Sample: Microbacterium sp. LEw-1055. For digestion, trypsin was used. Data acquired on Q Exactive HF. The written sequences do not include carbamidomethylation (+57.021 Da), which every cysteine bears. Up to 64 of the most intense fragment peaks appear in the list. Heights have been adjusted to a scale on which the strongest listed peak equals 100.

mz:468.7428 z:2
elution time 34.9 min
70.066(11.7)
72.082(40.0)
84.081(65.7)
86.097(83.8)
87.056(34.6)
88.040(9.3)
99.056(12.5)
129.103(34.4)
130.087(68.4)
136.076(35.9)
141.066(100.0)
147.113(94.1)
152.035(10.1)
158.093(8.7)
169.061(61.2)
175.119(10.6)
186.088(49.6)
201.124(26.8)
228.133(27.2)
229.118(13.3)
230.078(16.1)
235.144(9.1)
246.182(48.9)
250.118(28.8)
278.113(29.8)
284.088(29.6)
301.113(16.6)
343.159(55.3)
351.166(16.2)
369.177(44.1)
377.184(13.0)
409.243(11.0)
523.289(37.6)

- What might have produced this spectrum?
  ANDLNYVK [99%]

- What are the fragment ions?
  immonium V (72.082), immonium K-NH3 (84.081), immonium L/I (86.097), immonium N (87.056), immonium D (88.040), y1-H2O (129.103), y1-NH3 (130.087), immonium Y (136.076), y1 (147.113), a2 (158.093), b2-NH3 (169.061), b2 (186.088), int DL-CO (201.124), int LN (228.133), int DL (229.118), int ND (230.078), y2 (246.182), int NY-CO (250.118), int NY (278.113), b3-NH3 (284.088), b3 (301.113), int NDL (343.159), int NYV (377.184), y3 (409.243), y4 (523.289)

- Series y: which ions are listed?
  y1, y2, y3 and y4.

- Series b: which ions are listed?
  b2 and b3.

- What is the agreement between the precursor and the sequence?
  From the calculated m/z, 468.7429, an error of -0.2 ppm follows.